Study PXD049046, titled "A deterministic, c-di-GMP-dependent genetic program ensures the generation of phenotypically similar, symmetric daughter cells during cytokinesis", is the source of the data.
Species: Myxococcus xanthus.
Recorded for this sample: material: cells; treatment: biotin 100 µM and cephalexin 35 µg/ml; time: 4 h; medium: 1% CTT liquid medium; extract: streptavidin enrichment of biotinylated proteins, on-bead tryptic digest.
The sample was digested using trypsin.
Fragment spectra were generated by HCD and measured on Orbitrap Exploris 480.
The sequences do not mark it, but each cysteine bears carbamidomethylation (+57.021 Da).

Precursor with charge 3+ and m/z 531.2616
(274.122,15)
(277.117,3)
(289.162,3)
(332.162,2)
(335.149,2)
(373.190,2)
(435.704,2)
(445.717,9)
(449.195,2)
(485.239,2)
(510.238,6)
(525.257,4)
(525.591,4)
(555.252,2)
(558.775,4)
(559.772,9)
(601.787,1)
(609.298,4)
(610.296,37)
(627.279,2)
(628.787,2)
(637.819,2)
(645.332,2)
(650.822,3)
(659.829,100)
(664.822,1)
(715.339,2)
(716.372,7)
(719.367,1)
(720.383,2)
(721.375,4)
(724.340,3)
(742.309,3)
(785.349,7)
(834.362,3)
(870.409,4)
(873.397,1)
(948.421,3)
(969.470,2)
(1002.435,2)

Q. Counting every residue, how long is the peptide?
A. The peptide has 13 residues.

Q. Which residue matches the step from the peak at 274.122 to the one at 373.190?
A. Measured gap 99.068 versus residue mass 99.068: a match to valine (V).

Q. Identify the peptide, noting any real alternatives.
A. CIVTVEGRVENCR
Match confidence: high

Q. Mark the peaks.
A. {"y2 +CR": 335.149, "y3 +N": 449.195, "y7(2+)": 445.717, "y8(2+) +E": 510.238, "y9(2+) +V": 559.772, "y10(2+) +T": 610.296, "y11(2+) +V": 659.829, "y12(2+) +I": 716.372, "b2 +CI": 274.122, "b3 +V": 373.190, "y7-17": 873.397, "y8-17": 1002.435, "y10-17(2+)": 601.787, "y11-18(2+)": 650.822, "precursor-18(3+)": 525.257, "precursor-18(3+) 13C": 525.591}

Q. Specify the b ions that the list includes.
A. b2 and b3.

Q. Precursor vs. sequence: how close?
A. m/z calculated: 531.2608. Resulting error: +1.5 ppm.

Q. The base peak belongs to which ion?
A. mz=659.829; ion=y11(2+); description=the last 11 residues (VTVEGRVENCR), charge 2+